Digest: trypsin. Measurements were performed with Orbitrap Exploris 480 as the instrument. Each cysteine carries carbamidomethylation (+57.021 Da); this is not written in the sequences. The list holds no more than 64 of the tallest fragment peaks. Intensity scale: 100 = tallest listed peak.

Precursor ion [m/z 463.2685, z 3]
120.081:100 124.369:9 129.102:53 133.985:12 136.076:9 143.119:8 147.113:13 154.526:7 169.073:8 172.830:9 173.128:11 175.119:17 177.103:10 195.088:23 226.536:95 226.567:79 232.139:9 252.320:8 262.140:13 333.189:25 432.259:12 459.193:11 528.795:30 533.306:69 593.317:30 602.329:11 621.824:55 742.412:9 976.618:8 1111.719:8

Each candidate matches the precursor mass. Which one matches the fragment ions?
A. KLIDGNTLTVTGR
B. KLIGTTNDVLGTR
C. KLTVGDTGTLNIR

The answer is A.

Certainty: confident
Labelled peaks: 533.306 y(5), 333.189 y(3), 175.119 y(1), 432.259 y(4), 232.139 y(2), 742.412 b(7)